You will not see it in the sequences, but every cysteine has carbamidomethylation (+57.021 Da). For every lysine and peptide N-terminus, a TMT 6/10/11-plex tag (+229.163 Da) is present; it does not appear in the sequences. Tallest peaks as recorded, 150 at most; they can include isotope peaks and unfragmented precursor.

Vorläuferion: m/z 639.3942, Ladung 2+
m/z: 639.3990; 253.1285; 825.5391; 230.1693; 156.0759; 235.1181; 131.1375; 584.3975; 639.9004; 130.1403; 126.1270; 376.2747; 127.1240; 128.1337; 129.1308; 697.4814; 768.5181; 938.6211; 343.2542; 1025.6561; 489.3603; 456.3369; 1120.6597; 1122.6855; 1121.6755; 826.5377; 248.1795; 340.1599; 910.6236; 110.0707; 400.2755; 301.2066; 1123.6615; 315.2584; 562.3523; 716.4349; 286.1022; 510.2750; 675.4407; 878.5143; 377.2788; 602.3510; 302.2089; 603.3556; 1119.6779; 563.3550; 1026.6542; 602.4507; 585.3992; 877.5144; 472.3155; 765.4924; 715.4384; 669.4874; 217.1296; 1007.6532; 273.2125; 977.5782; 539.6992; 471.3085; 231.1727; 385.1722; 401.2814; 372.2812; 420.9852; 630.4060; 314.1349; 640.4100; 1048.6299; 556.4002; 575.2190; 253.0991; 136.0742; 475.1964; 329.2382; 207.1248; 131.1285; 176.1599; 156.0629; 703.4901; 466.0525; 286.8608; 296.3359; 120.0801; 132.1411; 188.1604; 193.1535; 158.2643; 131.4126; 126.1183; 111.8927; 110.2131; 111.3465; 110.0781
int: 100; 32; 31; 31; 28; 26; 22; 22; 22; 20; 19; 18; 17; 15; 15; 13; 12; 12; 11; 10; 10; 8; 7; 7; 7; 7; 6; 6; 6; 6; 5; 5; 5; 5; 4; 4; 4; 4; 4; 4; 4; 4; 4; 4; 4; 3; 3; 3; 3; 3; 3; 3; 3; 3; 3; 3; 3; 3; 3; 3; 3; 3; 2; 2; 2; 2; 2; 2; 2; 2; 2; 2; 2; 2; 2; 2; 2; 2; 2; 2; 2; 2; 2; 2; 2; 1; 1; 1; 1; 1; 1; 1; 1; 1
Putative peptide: LLQIAGISPH
Match probability: 0.99
Mods: only the fixed ones
Theoretical neutral mass: 1276.7706 Da
Precursor error: +2.5 ppm
Intensity explained: 55%
Cleavages seen: 9 of 9
Termini: one end was not made by the enzyme
Residues whose order the peaks leave open: none
Fragment annotation:
253.13 → y2
825.54 → b6
230.17 → cleaved tag
156.08 → y1
235.12 → y2-18
131.14 → reporter
584.40 → b3
130.14 → reporter
126.13 → reporter
127.12 → reporter
128.13 → reporter
129.13 → reporter
697.48 → b4
768.52 → b5
938.62 → b7
343.25 → b1
1025.66 → b8
456.34 → b2
826.54 → b6 13C
340.16 → y3
910.62 → a7
110.07 → imm. H
315.26 → a1
1026.65 → b8 13C
585.40 → b3 13C
669.49 → a4
1007.65 → b8-18
231.17 → cleaved tag 13C
556.40 → a3
132.14 → reporter 13C
126.12 → reporter

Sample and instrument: Species in the dataset: Homo sapiens and Mus musculus. Sample conditions: method: TMT isobaric labelling, high pH reversed-phase fractionation, nanoLC-MS/MS DDA; fraction: fraction 7. The digest was prepared with trypsin. Peptide fragmentation: HCD.